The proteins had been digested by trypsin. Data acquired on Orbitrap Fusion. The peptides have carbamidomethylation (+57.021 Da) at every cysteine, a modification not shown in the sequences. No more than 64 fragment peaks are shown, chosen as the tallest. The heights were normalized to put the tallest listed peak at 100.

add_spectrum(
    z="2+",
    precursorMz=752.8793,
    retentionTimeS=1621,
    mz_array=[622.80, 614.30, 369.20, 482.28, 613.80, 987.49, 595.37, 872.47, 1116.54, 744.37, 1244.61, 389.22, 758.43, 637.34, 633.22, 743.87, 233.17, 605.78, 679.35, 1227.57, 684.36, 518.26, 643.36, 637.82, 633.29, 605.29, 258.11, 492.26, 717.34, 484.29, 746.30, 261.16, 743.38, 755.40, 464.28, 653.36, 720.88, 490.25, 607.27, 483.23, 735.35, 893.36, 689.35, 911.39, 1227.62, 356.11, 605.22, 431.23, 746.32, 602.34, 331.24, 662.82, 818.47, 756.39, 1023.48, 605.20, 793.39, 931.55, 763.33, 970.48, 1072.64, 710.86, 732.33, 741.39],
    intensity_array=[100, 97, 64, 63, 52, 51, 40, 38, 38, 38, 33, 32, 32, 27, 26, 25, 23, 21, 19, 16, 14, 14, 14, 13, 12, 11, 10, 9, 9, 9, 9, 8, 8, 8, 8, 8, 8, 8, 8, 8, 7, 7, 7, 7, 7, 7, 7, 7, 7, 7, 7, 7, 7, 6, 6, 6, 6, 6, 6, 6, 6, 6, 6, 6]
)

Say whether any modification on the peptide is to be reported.
No reportable modification.

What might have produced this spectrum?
{"FIEENNYIIGHR": "very high, 98%"}

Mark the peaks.
| m/z | ion |
|---|---|
| 233.17 | a2 |
| 261.16 | b2 |
| 369.20 | y3 |
| 482.28 | y4 |
| 595.37 | y5 |
| 605.29 | a5 |
| 613.80 | y10-H2O(2+) |
| 614.30 | y10-NH3(2+) |
| 622.80 | y10(2+) |
| 633.29 | b5 |
| 679.35 | y11(2+) |
| 743.87 | prec-H2O(2+) |
| 744.37 | prec-NH3(2+) |
| 758.43 | y6 |
| 872.47 | y7 |
| 893.36 | b7-NH3 |
| 1023.48 | b8 |
| 1227.57 | y10-NH3 |
| 1244.61 | y10 |

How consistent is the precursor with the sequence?
From the calculated m/z, 752.8808, an error of -2.0 ppm follows.

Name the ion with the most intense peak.
Peak m/z 622.80 -> y10(2+): the last 10 residues (EENNYIIGHR), charge 2+.

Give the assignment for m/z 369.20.
The peak at m/z 369.20 is y3: the last 3 residues (GHR), charge 1+.

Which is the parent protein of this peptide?
DUF4249 domain-containing protein (SAMN02927916_0493, A0ABY0L763, Flavobacterium anhuiense), residues 232 to 243.